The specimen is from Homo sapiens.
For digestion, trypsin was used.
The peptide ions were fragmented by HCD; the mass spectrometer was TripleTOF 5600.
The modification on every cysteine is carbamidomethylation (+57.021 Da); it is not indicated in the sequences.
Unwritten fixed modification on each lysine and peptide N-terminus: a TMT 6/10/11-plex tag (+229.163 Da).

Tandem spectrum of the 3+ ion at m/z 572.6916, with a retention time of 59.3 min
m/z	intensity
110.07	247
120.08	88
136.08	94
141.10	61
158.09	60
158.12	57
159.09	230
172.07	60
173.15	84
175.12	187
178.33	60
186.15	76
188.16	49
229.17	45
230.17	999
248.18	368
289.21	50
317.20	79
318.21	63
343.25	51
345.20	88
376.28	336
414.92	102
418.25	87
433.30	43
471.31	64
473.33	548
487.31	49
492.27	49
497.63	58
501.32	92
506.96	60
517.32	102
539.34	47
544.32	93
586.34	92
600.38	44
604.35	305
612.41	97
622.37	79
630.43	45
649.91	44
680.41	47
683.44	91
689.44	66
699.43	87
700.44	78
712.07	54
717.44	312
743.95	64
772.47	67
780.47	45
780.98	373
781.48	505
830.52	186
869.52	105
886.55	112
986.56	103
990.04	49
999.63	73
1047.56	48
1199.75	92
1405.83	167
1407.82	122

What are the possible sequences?
STVSLIWARPK
Est. probability: 99%

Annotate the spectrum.
376.28	y1
473.33	y2
886.55	y5
999.63	y6
1199.75	y8
600.38	y8(2+)
649.91	y9(2+)
317.20	b1
418.25	b2
517.32	b3
604.35	b4
717.44	b5
830.52	b6
622.37	b9(2+)
612.41	y3-NH3
683.44	y4-NH3
869.52	y5-NH3
586.34	b4-H2O
699.43	b5-H2O
289.21	a1
689.44	a5
159.09	imm(W)
230.17	intact tag